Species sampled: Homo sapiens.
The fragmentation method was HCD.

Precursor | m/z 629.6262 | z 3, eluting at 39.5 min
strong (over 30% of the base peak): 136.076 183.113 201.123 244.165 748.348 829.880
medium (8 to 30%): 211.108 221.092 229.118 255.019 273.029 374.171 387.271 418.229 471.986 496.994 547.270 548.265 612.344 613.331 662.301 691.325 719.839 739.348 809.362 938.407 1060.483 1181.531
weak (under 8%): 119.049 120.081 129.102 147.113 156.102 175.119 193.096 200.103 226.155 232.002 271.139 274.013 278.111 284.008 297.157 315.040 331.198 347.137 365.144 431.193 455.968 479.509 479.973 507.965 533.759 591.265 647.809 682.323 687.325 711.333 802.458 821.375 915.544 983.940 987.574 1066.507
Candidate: EVYGGSLDKEFDESSPK
ID confidence: high, 99%
Close rivals: none close
Bond coverage: 15 of 16 | Order taken from the database: E1-V2
Assigned peaks: F immonium at 120.081, y1-H2O at 129.102, Y immonium at 136.076, y1 at 147.113, internal YG-CO at 193.096, a2 at 201.123, b2-H2O at 211.108, internal YG at 221.092, y2-H2O at 226.155, b2 at 229.118, y2 at 244.165, internal YGG at 278.111, y3 at 331.198, internal YGGS at 365.144, b3-H2O at 374.171, y4 at 418.229, b4-H2O at 431.193, y9++ at 533.759, y5 at 547.270, y10++ at 591.265, y11++ at 647.809, y6 at 662.301, y12-H2O++ at 682.323, y12++ at 691.325, y13-NH3++ at 711.333, y13++ at 719.839, y14-H2O++ at 739.348, y14++ at 748.348, y7 at 809.362, b8 at 821.375, y15++ at 829.880, y8 at 938.407, b10-H2O at 1060.483, y9 at 1066.507, y10 at 1181.531